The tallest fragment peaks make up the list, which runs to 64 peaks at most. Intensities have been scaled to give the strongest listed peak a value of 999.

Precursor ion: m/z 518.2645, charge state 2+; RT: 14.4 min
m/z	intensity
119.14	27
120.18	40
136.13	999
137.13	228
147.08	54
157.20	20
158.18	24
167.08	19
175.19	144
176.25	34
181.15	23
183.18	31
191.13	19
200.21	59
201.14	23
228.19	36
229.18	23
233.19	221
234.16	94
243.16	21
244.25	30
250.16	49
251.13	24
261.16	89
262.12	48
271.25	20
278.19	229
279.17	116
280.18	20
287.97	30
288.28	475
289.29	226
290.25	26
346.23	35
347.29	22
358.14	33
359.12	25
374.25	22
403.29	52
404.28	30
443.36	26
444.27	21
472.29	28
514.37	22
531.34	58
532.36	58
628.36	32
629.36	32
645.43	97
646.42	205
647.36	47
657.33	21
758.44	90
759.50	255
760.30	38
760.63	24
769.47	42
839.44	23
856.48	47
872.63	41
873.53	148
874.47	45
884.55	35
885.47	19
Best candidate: YNLNQDIR - near certain, 99%
PTMs: none | Formula: C44H70N14O15 | Theoretical neutral mass: 1034.5145 Da | Precursor error: -0.1 ppm | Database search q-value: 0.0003 | Measured neutral mass: 1034.514 Da | Order taken from the database: Y1-N2
Marked peaks: y1-H2O = 157.20 | y1-NH3 = 158.18 | y1 = 175.19 | a2 = 250.16 | b2-NH3 = 261.16 | y2-NH3 = 271.25 | b2 = 278.19 | y2 = 288.28 | b3-NH3 = 374.25 | y3 = 403.29 | y4-NH3 = 514.37 | y4 = 531.34 | y5-NH3 = 628.36 | y5 = 645.43 | y6 = 758.44

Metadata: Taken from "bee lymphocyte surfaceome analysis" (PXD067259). The sample comes from Apis mellifera. Proteolysis: trypsin. MS/MS on Orbitrap Exploris 240, fragmentation by HCD. Expect fragment mass errors of up to 0.5 m/z.